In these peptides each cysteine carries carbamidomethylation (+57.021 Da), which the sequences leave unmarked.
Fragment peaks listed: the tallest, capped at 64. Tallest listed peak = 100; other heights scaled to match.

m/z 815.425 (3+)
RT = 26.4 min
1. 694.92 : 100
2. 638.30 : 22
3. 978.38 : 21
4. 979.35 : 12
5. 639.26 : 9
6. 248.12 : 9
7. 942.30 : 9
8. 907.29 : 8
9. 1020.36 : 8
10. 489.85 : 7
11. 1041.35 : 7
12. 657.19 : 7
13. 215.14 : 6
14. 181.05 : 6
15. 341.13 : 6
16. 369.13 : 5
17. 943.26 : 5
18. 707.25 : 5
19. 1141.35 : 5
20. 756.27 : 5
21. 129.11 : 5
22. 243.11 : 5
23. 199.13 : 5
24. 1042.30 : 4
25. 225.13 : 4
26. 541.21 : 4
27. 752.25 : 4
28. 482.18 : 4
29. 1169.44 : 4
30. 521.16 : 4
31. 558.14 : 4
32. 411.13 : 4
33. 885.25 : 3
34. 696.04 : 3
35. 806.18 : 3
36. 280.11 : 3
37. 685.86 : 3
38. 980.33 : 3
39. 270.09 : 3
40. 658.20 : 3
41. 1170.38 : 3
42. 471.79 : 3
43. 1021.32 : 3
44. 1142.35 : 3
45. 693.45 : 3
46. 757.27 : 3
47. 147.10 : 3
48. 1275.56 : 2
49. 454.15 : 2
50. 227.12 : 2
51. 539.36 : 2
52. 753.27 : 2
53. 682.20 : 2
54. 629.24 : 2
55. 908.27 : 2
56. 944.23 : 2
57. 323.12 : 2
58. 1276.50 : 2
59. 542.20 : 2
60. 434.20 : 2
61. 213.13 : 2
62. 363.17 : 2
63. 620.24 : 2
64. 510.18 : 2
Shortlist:
1. SHWFVVEGVQPTVPENPPPLSK (0.99)
Matched intensity: 40%
Cleavages seen: 14 of 21
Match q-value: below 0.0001
Protein match: Transcription initiation factor TFIID subunit 6 (Taf6, P49847)
Position in protein: 140-161
Organism: Drosophila melanogaster
Assignments:
1. 694.92 : 100 "n/a"
2. 638.30 : 22 "y6"
3. 978.38 : 21 "y9"
4. 979.35 : 12 "y9 isotope"
5. 639.26 : 9 "y6 isotope"
6. 248.12 : 9 "n/a"
7. 942.30 : 9 "b8"
8. 907.29 : 8 "n/a"
9. 1020.36 : 8 "n/a"
10. 489.85 : 7 "n/a"
11. 1041.35 : 7 "b9"
12. 657.19 : 7 "b5"
13. 215.14 : 6 "n/a"
14. 181.05 : 6 "n/a"
15. 341.13 : 6 "n/a"
16. 369.13 : 5 "n/a"
17. 943.26 : 5 "b8 isotope"
18. 707.25 : 5 "n/a"
19. 1141.35 : 5 "n/a"
20. 756.27 : 5 "b6"
21. 129.11 : 5 "n/a"
22. 243.11 : 5 "n/a"
23. 199.13 : 5 "n/a"
24. 1042.30 : 4 "b9 isotope"
25. 225.13 : 4 "b2"
26. 541.21 : 4 "y5"
27. 752.25 : 4 "y7"
28. 482.18 : 4 "n/a"
29. 1169.44 : 4 "b10"
30. 521.16 : 4 "b9^2+"
31. 558.14 : 4 "b4"
32. 411.13 : 4 "b3"
33. 885.25 : 3 "b7"
34. 696.04 : 3 "n/a"
35. 806.18 : 3 "n/a"
36. 280.11 : 3 "n/a"
37. 685.86 : 3 "n/a"
38. 980.33 : 3 "n/a"
39. 270.09 : 3 "n/a"
40. 658.20 : 3 "b5 isotope"
41. 1170.38 : 3 "b10 isotope"
42. 471.79 : 3 "b8^2+"
43. 1021.32 : 3 "n/a"
44. 1142.35 : 3 "n/a"
45. 693.45 : 3 "n/a"
46. 757.27 : 3 "b6 isotope"
47. 147.10 : 3 "y1"
48. 1275.56 : 2 "y12"
49. 454.15 : 2 "n/a"
50. 227.12 : 2 "n/a"
51. 539.36 : 2 "n/a"
52. 753.27 : 2 "y7 isotope"
53. 682.20 : 2 "n/a"
54. 629.24 : 2 "n/a"
55. 908.27 : 2 "n/a"
56. 944.23 : 2 "n/a"
57. 323.12 : 2 "n/a"
58. 1276.50 : 2 "y12 isotope"
59. 542.20 : 2 "y5 isotope"
60. 434.20 : 2 "n/a"
61. 213.13 : 2 "n/a"
62. 363.17 : 2 "n/a"
63. 620.24 : 2 "n/a"
64. 510.18 : 2 "n/a"

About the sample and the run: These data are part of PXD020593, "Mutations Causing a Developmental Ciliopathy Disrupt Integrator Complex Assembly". The study covers Drosophila melanogaster and Homo sapiens. Sample details: strain: S2. The digesting enzyme was trypsin. These spectra were measured on Orbitrap Fusion. Expect fragment mass errors of up to 0.5 m/z.